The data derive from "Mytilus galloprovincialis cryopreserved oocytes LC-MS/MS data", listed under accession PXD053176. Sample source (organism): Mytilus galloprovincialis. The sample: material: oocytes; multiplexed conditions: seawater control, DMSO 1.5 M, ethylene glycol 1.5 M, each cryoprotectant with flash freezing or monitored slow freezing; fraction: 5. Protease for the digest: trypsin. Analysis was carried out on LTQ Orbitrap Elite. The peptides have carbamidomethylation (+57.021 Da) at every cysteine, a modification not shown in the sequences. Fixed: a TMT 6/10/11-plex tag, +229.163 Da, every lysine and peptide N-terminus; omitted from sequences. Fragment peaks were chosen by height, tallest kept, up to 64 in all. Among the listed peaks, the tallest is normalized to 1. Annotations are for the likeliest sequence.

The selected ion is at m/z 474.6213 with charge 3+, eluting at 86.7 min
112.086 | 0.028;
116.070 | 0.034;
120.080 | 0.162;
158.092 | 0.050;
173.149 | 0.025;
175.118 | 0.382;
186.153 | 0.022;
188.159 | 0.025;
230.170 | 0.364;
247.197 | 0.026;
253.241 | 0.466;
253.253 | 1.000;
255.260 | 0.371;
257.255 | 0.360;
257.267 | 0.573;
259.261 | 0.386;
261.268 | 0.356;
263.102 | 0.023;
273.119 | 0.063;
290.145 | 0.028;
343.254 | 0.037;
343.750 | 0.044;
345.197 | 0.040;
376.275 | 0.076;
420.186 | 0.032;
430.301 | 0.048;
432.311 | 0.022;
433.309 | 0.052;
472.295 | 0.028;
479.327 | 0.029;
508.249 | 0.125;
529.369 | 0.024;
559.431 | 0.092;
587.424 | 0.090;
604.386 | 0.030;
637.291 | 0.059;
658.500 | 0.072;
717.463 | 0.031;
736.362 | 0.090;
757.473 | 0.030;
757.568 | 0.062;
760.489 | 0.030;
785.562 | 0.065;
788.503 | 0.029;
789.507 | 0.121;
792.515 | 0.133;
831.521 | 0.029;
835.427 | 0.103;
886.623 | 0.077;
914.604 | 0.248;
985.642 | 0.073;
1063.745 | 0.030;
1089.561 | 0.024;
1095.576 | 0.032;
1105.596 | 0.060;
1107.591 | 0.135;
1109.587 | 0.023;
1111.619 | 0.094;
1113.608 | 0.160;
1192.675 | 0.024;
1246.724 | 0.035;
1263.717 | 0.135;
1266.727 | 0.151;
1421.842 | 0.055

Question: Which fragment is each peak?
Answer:
m/z 175.118: y1 +R
m/z 290.145: y2 +D
m/z 508.249: y4 +AF
m/z 637.291: y5 +E
m/z 736.362: y6 +V
m/z 835.427: y7 +V
m/z 587.424: b1 +K
m/z 343.750: b2(2+) +V
m/z 785.562: b3 +V
m/z 914.604: b4 +E
m/z 985.642: b5 +A
m/z 158.092: y1-17
m/z 273.119: y2-17
m/z 420.186: y3-17
m/z 559.431: a1
m/z 658.500: a2
m/z 757.568: a3
m/z 1421.842: precursor
m/z 112.086: immonium R-17
m/z 120.080: immonium F
m/z 230.170: intact tag

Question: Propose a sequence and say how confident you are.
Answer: KVVEAFDR
Posterior probability: 99%
Not ruled out: -